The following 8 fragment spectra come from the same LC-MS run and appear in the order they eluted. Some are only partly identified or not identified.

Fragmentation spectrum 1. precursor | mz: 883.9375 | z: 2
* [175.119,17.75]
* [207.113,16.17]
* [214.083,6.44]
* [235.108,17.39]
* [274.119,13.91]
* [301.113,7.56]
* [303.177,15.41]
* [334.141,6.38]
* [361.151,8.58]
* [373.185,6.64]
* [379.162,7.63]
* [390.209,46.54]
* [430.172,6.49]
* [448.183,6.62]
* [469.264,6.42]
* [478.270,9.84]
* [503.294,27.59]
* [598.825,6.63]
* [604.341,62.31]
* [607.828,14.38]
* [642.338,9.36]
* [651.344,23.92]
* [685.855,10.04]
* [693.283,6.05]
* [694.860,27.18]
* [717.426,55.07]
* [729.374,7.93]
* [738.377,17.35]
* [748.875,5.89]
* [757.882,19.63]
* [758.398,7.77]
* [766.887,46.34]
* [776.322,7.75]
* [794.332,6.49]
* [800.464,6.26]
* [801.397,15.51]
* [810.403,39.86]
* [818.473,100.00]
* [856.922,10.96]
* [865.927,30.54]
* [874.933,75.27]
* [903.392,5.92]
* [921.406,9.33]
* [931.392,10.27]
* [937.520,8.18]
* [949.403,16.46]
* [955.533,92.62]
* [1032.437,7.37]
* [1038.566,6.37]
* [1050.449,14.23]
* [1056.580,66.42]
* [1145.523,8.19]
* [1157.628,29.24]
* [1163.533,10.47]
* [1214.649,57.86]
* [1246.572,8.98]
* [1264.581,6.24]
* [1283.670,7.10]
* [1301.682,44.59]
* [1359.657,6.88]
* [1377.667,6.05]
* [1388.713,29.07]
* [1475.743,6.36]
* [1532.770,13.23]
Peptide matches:
1. FSGSSSGTTHTLTISGAR	likely
Annotated peaks: 175.119 = y1 | 207.113 = a2 | 235.108 = b2 | 274.119 = b3-H2O | 303.177 = y3 | 361.151 = b4-H2O | 373.185 = y4-NH3 | 379.162 = b4 | 390.209 = y4 | 448.183 = b5-H2O | 469.264 = y9-H2O^2 | 478.270 = y9^2 | 503.294 = y5 | 598.825 = y12-H2O^2 | 604.341 = y6 | 607.828 = y12^2 | 642.338 = y13-H2O^2 | 651.344 = y13^2 | 685.855 = y14-H2O^2 | 693.283 = b8-H2O | 694.860 = y14^2 | 717.426 = y7 | 729.374 = y15-H2O^2 | 738.377 = y15^2 | 757.882 = y16-H2O^2 | 766.887 = y16^2 | 794.332 = b9-H2O | 800.464 = y8-H2O | 801.397 = y17-H2O^2 | 810.403 = y17^2 | 818.473 = y8 | 874.933 = precursor-H2O^2 | 921.406 = a10 | 931.392 = b10-H2O | 937.520 = y9-H2O | 949.403 = b10 | 955.533 = y9 | 1032.437 = b11-H2O | 1038.566 = y10-H2O | 1050.449 = b11 | 1056.580 = y10 | 1145.523 = b12-H2O | 1157.628 = y11 | 1163.533 = b12 | 1214.649 = y12 | 1246.572 = b13-H2O | 1264.581 = b13 | 1283.670 = y13-H2O | 1301.682 = y13 | 1359.657 = b14-H2O | 1377.667 = b14 | 1388.713 = y14 | 1475.743 = y15 | 1532.770 = y16

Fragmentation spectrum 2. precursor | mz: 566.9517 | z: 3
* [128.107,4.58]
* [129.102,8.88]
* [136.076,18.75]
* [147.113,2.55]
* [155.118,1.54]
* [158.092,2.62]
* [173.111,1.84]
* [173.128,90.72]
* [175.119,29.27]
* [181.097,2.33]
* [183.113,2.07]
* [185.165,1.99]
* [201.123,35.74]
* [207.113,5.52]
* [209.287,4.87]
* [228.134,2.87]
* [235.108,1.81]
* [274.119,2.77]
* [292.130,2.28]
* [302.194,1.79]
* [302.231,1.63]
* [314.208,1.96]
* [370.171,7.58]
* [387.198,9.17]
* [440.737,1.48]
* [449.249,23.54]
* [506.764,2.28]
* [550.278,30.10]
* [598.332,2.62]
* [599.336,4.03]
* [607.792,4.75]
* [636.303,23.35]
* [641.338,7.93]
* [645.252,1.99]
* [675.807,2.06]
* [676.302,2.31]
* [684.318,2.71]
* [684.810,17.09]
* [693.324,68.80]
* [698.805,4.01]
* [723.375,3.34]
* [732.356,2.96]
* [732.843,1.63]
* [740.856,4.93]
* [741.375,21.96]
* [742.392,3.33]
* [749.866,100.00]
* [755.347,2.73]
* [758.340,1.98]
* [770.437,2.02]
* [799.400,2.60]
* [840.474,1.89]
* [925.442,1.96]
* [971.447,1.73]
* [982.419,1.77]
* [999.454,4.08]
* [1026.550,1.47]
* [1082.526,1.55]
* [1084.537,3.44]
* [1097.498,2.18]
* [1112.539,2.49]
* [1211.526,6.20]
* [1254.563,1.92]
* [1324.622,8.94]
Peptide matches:
1. TVISGDNDRPSGIPDR	likely
Annotated peaks: 158.092 = y1-NH3 | 173.128 = a2 | 175.119 = y1 | 183.113 = b2-H2O | 201.123 = b2 | 314.208 = b3 | 370.171 = y3-NH3 | 387.198 = y3 | 440.737 = y8-NH3^2 | 449.249 = y8^2 | 506.764 = y9^2 | 684.318 = y13-H2O^2 | 684.810 = y13-NH3^2 | 693.324 = y13^2 | 723.375 = y7-H2O | 740.856 = y14-H2O^2 | 749.866 = y14^2 | 799.400 = y15^2

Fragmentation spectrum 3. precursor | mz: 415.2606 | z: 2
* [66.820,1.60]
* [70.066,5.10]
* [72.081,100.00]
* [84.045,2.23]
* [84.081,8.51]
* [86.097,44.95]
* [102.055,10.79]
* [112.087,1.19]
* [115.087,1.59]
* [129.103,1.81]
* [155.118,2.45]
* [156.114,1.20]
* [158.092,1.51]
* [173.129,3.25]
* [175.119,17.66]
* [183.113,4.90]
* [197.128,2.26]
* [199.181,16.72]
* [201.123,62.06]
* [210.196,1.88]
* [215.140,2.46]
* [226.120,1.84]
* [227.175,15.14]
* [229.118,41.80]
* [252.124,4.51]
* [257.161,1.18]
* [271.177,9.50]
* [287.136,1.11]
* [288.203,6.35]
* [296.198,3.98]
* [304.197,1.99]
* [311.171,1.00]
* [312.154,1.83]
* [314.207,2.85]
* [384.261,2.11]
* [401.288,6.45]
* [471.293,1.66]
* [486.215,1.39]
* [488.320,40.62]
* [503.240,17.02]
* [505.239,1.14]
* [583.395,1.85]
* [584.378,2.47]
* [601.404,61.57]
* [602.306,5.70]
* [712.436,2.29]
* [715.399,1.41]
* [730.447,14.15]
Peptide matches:
1. VEISIIR	confident
Mods: none
Annotated peaks: 72.081 = Imm-V | 84.045 = Imm-E-H2O | 86.097 = Imm-L/I | 102.055 = Imm-E | 112.087 = Imm-R-NH3 | 158.092 = y1-NH3 | 175.119 = y1 | 199.181 = int(II-CO) | 201.123 = a2 | 227.175 = int(II) | 229.118 = b2 | 271.177 = y2-NH3 | 288.203 = y2 | 314.207 = a3 | 384.261 = y3-NH3 | 401.288 = y3 | 471.293 = y4-NH3 | 488.320 = y4 | 583.395 = y5-H2O | 584.378 = y5-NH3 | 601.404 = y5 | 712.436 = y6-H2O | 730.447 = y6

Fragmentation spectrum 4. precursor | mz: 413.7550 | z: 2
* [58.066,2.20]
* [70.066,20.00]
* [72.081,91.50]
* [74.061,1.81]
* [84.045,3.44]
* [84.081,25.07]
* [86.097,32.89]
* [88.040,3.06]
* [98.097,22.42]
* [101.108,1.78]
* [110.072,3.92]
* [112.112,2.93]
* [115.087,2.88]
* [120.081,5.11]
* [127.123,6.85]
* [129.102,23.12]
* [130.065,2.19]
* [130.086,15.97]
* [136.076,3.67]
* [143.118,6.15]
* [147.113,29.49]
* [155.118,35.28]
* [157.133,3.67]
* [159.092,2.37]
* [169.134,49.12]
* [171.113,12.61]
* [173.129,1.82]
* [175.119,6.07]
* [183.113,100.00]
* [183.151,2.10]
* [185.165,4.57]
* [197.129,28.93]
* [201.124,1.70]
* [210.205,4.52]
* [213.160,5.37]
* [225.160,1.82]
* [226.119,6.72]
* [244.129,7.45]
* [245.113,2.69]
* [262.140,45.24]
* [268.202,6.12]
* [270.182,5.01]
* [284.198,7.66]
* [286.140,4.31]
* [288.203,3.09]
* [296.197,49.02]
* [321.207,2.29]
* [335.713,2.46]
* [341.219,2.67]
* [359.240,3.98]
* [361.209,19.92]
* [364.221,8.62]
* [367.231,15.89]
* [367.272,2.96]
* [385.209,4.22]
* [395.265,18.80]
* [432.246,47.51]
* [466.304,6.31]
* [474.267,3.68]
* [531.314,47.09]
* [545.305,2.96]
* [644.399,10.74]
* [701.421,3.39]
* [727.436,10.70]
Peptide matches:
1. [+26.0157]-VGLVAVDK	probable
Mods: an acetaldehyde adduct on the N-terminus
Annotated peaks: 72.081 = Imm-V | 84.081 = Imm-K-NH3 | 86.097 = Imm-L/I | 88.040 = Imm-D | 98.097 = a1 | 101.108 = Imm-K | 129.102 = y1-H2O | 130.086 = y1-NH3 | 143.118 = int(GL-CO) | 147.113 = y1 | 155.118 = a2 | 171.113 = int(GL) | 183.113 = b2 | 185.165 = int(LV-CO) | 213.160 = int(LV) | 244.129 = y2-H2O | 245.113 = y2-NH3 | 262.140 = y2 | 268.202 = a3 | 270.182 = int(GLV) | 284.198 = int(LVA) | 286.140 = int(AVD) | 296.197 = b3 | 341.219 = int(GLVA) | 361.209 = y3 | 367.272 = a4 | 385.209 = int(VAVD) | 395.265 = b4 | 432.246 = y4 | 466.304 = b5 | 531.314 = y5 | 644.399 = y6 | 701.421 = y7

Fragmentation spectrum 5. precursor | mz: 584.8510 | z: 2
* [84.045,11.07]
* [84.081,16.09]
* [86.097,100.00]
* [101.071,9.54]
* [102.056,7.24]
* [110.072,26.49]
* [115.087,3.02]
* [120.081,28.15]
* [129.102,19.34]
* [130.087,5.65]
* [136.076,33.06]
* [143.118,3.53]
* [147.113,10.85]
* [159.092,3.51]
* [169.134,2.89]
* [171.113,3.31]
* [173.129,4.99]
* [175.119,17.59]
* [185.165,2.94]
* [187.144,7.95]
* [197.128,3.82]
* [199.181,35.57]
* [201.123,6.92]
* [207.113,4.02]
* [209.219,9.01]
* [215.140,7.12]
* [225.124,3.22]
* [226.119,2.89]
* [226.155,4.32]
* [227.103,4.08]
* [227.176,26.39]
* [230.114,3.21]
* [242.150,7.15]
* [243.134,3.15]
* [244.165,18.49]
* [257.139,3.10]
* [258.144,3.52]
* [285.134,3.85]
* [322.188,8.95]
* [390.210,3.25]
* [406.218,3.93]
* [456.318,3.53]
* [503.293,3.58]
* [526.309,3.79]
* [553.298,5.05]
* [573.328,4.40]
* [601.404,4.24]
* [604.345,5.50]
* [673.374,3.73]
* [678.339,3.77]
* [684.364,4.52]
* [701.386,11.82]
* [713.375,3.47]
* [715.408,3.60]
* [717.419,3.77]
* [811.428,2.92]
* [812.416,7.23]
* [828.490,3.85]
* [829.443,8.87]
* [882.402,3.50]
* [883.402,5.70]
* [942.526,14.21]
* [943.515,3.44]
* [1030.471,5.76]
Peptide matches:
1. LLLQQTS[+27.9949]LPK	possible
2. LLLQQT[+27.9949]SLPK	unlikely
Same sequence; the site is what is uncertain.
Annotated peaks for the first candidate: 84.045 = Imm-Q-NH3 | 84.081 = Imm-K-NH3 | 86.097 = Imm-L/I | 101.071 = Imm-Q | 129.102 = y1-H2O | 130.087 = y1-NH3 | 147.113 = y1 | 199.181 = a2 | 226.155 = y2-H2O | 227.176 = b2 | 230.114 = int(QT) | 242.150 = int(LQ) | 244.165 = y2 | 406.218 = y7-H2O^2 | 573.328 = y5 | 684.364 = y6-NH3 | 701.386 = y6 | 811.428 = y7-H2O | 812.416 = y7-NH3 | 829.443 = y7 | 942.526 = y8

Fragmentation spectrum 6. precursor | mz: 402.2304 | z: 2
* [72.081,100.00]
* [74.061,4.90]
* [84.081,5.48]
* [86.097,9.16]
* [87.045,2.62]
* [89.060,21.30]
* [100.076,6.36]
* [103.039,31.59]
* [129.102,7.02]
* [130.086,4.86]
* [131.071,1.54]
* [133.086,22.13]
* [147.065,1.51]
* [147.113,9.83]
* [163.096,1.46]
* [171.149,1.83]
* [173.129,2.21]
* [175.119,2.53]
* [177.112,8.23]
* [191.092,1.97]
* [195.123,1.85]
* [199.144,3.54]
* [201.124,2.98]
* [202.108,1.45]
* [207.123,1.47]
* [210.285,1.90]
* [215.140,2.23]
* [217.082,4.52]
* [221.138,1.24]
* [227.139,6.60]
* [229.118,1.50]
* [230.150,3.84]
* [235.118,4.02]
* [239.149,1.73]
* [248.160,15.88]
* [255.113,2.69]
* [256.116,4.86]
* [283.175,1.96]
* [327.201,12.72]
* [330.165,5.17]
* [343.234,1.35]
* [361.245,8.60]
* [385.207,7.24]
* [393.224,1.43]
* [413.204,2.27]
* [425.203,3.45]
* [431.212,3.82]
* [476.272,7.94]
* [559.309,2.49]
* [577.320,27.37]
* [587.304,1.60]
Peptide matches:
1. [+27.9949]-VVTDLTK	probable
Mods: formylation on the N-terminus
Annotated peaks: 72.081 = Imm-V | 74.061 = Imm-T | 84.081 = Imm-K-NH3 | 86.097 = Imm-L/I | 100.076 = a1 | 129.102 = y1-H2O | 130.086 = y1-NH3 | 147.113 = y1 | 173.129 = int(VT-CO) | 199.144 = a2 | 201.124 = int(VT) | 215.140 = int(LT) | 217.082 = int(TD) | 227.139 = b2 | 229.118 = int(DL) | 230.150 = y2-H2O | 248.160 = y2 | 330.165 = int(TDL) | 343.234 = y3-H2O | 361.245 = y3 | 393.224 = precursor-H2O^2 | 425.203 = b4-H2O | 431.212 = int(TDLT) | 476.272 = y4 | 559.309 = y5-H2O | 577.320 = y5

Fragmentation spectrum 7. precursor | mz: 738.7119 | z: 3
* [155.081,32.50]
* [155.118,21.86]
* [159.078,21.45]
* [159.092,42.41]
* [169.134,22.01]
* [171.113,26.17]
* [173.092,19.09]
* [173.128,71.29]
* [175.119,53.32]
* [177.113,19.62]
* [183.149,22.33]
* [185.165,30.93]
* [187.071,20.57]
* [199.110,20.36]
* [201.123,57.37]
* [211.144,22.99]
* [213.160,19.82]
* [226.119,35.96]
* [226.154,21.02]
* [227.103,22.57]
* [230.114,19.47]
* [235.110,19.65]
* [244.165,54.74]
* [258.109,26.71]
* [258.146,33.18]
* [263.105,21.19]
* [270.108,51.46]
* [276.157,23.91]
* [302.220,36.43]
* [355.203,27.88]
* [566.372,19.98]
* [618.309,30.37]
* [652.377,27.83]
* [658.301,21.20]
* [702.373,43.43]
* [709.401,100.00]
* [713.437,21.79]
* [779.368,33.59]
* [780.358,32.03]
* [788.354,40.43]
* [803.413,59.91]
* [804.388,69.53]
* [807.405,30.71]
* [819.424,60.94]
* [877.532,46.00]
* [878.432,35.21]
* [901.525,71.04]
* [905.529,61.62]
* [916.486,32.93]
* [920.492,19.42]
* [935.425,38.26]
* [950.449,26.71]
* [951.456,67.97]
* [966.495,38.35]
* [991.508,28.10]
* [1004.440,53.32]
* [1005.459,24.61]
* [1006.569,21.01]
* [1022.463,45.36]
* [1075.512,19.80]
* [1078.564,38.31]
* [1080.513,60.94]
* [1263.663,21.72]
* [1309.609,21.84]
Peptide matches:
1. [+26.0157]-VREQLGPVTQEFWDNLEK	possible
Annotated peaks: 159.092 = Imm-W | 258.146 = y2-H2O | 276.157 = y2 | 355.203 = b6^2 | 618.309 = y5 | 652.377 = b5 | 709.401 = b6 | 804.388 = y6 | 905.529 = b8 | 951.456 = y7 | 1006.569 = b9 | 1080.513 = y8 | 1263.663 = b11 | 1309.609 = y10

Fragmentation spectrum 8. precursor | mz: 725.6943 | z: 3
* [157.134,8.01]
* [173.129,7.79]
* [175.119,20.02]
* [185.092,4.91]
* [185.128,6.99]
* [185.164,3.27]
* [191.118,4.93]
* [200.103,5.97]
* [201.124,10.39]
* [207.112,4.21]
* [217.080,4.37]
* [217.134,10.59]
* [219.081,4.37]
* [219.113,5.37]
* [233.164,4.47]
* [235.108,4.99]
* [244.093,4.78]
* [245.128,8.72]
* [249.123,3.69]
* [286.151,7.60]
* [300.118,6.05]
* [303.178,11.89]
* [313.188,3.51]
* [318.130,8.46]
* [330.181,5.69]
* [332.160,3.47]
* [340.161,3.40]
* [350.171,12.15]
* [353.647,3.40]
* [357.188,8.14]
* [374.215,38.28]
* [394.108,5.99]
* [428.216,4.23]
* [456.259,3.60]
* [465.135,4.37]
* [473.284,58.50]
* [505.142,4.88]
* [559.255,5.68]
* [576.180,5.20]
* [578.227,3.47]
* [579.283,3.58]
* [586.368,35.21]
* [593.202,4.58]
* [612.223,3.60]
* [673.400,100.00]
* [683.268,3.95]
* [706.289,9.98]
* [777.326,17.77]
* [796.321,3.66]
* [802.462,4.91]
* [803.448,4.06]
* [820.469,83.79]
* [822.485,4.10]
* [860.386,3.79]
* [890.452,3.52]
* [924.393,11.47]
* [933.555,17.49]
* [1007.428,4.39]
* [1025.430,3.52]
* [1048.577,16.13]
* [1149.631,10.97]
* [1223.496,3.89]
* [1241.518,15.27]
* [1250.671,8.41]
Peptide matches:
1. LAQDMM[+15.9949]AFTTDLFSLVAQR selected as M+1	probable
Mods: oxidation on M6
Annotated peaks: 157.134 = a2 | 173.129 = int(SL-CO) | 175.119 = y1 | 185.128 = b2 | 191.118 = int(AF-CO) | 200.103 = int(AQ) | 201.124 = int(SL) | 207.112 = int(FS-CO) | 217.080 = int(TD) | 219.081 = int(M[+15.9949]A) | 219.113 = int(AF) | 235.108 = int(FS) | 244.093 = int(QD) | 249.123 = int(FT) | 286.151 = y2-NH3 | 300.118 = int(TTD-H2O) | 303.178 = y2 | 313.188 = b3 | 318.130 = int(TTD) | 332.160 = int(FTT-H2O) | 350.171 = int(FTT) | 357.188 = y3-NH3 | 374.215 = y3 | 394.108 = int(DMM[+15.9949]) | 428.216 = b4 | 456.259 = y4-NH3 | 473.284 = y4 | 559.255 = b5 | 586.368 = y5 | 673.400 = y6 | 706.289 = b6 | 777.326 = b7 | 802.462 = y7-H2O | 803.448 = y7-NH3 | 820.469 = y7 | 924.393 = b8 | 933.555 = y8 | 1007.428 = b9-H2O | 1048.577 = y9 | 1149.631 = y10 | 1223.496 = b11-H2O | 1241.518 = b11 | 1250.671 = y11

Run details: Sampled organism(s): Ursus arctos arctos. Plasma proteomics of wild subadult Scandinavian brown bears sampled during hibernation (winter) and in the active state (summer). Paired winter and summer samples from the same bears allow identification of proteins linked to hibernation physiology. EDTA plasma denatured with deoxycholate, reduced, alkylated, 50K MWCO filtration, permeate trypsin digested, StageTip desalted; nanoLC (C18, 60 min gradient) Q Exactive HF, data-dependent top-20 HCD, positive mode. Conditions of this sample: material: blood plasma (EDTA); extract: 50K MWCO filter permeate. Proteins were cut into peptides with trypsin. The fragmentation method was HCD, and the measurements were made on Q Exactive HF.